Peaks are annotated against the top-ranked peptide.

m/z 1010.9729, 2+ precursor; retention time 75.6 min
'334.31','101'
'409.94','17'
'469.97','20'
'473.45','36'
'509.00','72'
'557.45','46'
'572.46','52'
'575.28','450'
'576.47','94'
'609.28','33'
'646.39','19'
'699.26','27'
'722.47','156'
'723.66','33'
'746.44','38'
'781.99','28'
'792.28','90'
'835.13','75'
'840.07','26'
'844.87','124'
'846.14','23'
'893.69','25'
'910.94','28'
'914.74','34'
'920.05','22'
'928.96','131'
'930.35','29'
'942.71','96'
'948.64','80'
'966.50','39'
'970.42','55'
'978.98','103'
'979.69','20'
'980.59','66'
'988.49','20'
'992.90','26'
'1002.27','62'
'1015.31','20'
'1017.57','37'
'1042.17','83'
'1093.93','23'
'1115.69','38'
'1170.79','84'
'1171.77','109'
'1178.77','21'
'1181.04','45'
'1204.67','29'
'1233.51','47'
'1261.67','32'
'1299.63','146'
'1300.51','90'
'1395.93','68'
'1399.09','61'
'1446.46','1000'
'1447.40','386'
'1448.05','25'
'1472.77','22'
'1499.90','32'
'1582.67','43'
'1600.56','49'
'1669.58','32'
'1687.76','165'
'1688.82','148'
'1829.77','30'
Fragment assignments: y3 +PAF at 334.31 | y6 +PGS at 575.28 | y7 +F at 722.47 | y13^2 at 746.44 | b4 at 473.45 | b10 at 1170.79 | b11 +E at 1299.63 | b12 +F at 1446.46 | b14 +PG at 1600.56 | b15 +S at 1687.76 | b15^2 at 844.87 | b14-18 at 1582.67 | y6 13C at 576.47 | y7 13C at 723.66 | b11 13C at 1300.51 | b12 13C at 1447.40 | b15 13C at 1688.82
Putative peptide: TLEEGHDFIQEFPGSPAF
Est. probability: 99%
Not ruled out: nothing close
Modifications: none; Theoretical neutral mass: 2019.9214 Da; Precursor mass error: +4.9 ppm; Intensity explained: 60%; Protein match: Cytosolic Fe-S cluster assembly factor NUBP2 (NUBP2, Q9Y5Y2); Taxon: Homo sapiens; Precursor neutral mass: 2019.931 Da

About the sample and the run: The sample under study is from Homo sapiens. Recorded for this sample: strain: ABC-1; material: cells; health: lung adenocarcinoma. Protease used: trypsin. The instrument was LTQ Orbitrap, and the fragmentation method was CID. Low-resolution MS/MS; allow 0.5 m/z on fragment masses.